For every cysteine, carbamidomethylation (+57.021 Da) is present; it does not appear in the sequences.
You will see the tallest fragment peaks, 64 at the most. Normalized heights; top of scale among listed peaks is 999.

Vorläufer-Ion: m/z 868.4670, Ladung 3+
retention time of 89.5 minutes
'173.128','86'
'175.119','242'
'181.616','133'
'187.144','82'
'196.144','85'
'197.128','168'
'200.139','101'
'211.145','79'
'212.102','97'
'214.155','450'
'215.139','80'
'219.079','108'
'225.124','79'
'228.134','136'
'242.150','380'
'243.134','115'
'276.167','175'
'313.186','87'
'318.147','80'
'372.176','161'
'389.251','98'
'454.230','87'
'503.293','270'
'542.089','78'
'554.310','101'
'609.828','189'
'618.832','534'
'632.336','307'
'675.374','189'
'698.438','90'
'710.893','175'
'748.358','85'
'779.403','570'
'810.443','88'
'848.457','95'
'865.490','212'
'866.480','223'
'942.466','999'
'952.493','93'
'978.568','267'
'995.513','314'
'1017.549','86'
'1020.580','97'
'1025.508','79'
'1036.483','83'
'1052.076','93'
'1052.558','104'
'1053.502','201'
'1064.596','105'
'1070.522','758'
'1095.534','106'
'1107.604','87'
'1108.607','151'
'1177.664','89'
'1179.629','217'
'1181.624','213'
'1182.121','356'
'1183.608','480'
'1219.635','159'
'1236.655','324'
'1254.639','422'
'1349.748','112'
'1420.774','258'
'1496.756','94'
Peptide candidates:
- QIPERAAVIEELALQYFENLTR | 99%
Elemental formula: C117H187N31O36 | Error: +1.4 ppm | Backbone bonds with an ion: 15 of 21 | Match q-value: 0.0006 | Source protein: N(Alpha)-acetyltransferase 15/16, isoform A (Naa15-16, Q9VWI2) | Protein positions: 334-355 | Cleavage: one end was not made by the enzyme
What each peak is:
'173.128','86' ?
'175.119','242' y1
'181.616','133' ?
'187.144','82' LT-CO internal
'196.144','85' ?
'197.128','168' LT-H2O internal
'200.139','101' NL-CO internal
'211.145','79' IP internal
'212.102','97' ?
'214.155','450' a2
'215.139','80' LT internal
'219.079','108' ?
'225.124','79' b2-NH3
'228.134','136' NL internal
'242.150','380' b2
'243.134','115' IE internal
'276.167','175' y2
'313.186','87' ALQ internal
'318.147','80' ?
'372.176','161' IEE internal
'389.251','98' y3
'454.230','87' ?
'503.293','270' y4
'542.089','78' ?
'554.310','101' b10++
'609.828','189' b11-H2O++
'618.832','534' b11++
'632.336','307' y5
'675.374','189' b12++
'698.438','90' ?
'710.893','175' b13++
'748.358','85' ?
'779.403','570' y6
'810.443','88' ?
'848.457','95' b8-NH3
'865.490','212' b8
'866.480','223' ?
'942.466','999' y7
'952.493','93' ?
'978.568','267' b9
'995.513','314' ?
'1017.549','86' ?
'1020.580','97' ?
'1025.508','79' ?
'1036.483','83' ?
'1052.076','93' ?
'1052.558','104' ?
'1053.502','201' y8-NH3
'1064.596','105' ?
'1070.522','758' y8
'1095.534','106' ?
'1107.604','87' b10
'1108.607','151' ?
'1177.664','89' ?
'1179.629','217' ?
'1181.624','213' y20++
'1182.121','356' y20++ isotope
'1183.608','480' y9
'1219.635','159' b11-NH3
'1236.655','324' b11
'1254.639','422' y10
'1349.748','112' b12
'1420.774','258' b13
'1496.756','94' ?

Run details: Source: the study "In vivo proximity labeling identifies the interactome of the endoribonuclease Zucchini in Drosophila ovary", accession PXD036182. In terms of species, the sample is from Drosophila melanogaster. TurboID proximity labeling in Drosophila ovaries was used to map the proximal proteome of the piRNA biogenesis endoribonuclease Zucchini (Zuc). Biotinylated peptides from ovaries expressing Zuc-TurboID were compared with a control TurboID construct, here a nuclear export signal (NES) TurboID. Sample details: material: ovary; genotype: transgenic Zucchini-TurboID; treatment: bait: Zucchini-TurboID; extract: streptavidin-enriched biotinylated peptides. Proteolytic enzyme: trypsin. The instrument was Orbitrap Eclipse, and the fragmentation method was HCD.